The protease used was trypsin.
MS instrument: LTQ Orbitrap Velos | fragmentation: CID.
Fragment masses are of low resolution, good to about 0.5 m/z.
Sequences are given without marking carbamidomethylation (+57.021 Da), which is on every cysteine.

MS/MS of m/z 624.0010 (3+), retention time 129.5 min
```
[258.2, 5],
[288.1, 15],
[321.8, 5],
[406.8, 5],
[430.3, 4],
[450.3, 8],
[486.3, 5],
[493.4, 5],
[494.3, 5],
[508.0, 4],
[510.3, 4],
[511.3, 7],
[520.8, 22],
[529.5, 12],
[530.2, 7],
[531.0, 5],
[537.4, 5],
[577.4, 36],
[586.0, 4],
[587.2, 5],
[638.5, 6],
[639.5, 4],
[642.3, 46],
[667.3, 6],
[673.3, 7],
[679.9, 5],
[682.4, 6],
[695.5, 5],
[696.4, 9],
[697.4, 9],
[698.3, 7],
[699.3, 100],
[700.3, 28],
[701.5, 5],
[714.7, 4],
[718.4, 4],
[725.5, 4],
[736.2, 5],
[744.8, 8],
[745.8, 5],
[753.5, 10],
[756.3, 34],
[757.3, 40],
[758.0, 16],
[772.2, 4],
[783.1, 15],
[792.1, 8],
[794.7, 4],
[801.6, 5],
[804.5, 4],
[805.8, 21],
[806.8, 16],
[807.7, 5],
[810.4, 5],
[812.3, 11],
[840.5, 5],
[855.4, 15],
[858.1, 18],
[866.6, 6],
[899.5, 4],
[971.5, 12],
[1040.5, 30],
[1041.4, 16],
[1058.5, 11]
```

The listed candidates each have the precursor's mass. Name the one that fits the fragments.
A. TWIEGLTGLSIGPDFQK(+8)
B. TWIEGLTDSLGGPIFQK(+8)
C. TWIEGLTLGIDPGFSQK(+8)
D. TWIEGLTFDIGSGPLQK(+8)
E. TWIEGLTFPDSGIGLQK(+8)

A.

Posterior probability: 99%
What each peak is:
y3: 430.3
y6: 699.3
y7: 812.3
y8: 899.5
y8^2: 450.3
y15^2: 792.1
b2: 288.1
b4: 530.2
b5: 587.2
b9: 971.5
b9^2: 486.3
b10: 1058.5
y15-18^2: 783.1
b10-18: 1040.5
b10-18^2: 520.8
b11-18^2: 577.4
y5 or y12^2: 642.3
b10-18 iso1: 1041.4